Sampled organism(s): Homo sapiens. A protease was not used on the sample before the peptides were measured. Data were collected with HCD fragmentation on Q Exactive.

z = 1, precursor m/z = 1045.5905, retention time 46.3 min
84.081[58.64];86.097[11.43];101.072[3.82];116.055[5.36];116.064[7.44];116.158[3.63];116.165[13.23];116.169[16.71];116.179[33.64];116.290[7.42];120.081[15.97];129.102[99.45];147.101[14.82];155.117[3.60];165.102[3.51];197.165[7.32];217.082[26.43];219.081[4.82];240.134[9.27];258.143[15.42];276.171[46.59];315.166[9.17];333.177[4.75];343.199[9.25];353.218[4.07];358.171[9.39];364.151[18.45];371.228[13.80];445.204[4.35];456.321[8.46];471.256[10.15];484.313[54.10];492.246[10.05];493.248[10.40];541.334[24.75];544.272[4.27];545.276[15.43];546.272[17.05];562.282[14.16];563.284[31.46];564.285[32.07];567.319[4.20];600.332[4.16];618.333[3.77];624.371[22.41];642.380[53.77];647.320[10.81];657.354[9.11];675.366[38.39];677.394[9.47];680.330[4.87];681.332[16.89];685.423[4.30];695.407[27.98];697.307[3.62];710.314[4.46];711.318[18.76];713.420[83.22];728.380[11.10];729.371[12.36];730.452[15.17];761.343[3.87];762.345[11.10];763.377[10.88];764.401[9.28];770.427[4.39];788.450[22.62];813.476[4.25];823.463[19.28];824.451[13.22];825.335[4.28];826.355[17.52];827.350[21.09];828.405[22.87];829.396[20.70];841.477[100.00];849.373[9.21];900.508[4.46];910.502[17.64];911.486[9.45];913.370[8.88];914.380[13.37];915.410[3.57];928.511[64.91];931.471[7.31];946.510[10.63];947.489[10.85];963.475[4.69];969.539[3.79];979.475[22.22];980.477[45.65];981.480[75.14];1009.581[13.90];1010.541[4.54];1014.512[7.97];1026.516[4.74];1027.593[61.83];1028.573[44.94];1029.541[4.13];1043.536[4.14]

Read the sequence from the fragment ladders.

Given a precursor m/z of 1045.5905 and a charge of 1+, the neutral mass equals 1044.583 Da.

Reading from the C-terminal end, the y series starts at water plus a proton (19.018):
y? 333.177: +314.159 = a gap consistent with K + W
y? 562.282: +229.105 = a gap consistent with Q + T
y? 675.366: +113.084 = L/I
y? 788.450: +113.084 = L/I
What remains between the final y ion and the whole peptide (MH+)? 257.14 = a gap consistent with E + K, or R + T

b ladder, starting at 1.007 for a proton, read from the N-terminus:
b2 258.143: +257.136 = a gap consistent with A + W, or E + K, or R + T
b3 371.228: +113.085 = L/I
b4 484.313: +113.085 = L/I
b5 541.334: +57.021 = G
b6 642.380: +101.046 = T
b7 713.420: +71.040 = A
b8 841.477: +128.057 = Q
b9 928.511: +87.034 = S
MH+ - H2O - last b ion: 99.07 = V

Partial sequence: {257.136}LLGTAQSV. L is written for L/I.

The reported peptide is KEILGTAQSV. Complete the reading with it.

The gap of 257.136 is KE, calculated 257.138.
Whole peptide: calculated 1044.582 Da, measured 1044.583.

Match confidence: high, 99%
Marked peaks:
84.081: immonium K-NH3
86.097: immonium L/I
101.072: immonium Q
258.143: b2
315.166: y3-H2O
333.177: y3
343.199: internal LGTA
358.171: internal GTAQ
371.228: b3
456.321: a4
484.313: b4
541.334: b5
544.272: y6-H2O
562.282: y6
624.371: b6-H2O
642.380: b6
657.354: y7-H2O
675.366: y7
685.423: a7
695.407: b7-H2O
713.420: b7
788.450: y8
813.476: a8
823.463: b8-H2O
824.451: b8-NH3
841.477: b8
900.508: a9
910.502: b9-H2O
911.486: b9-NH3
928.511: b9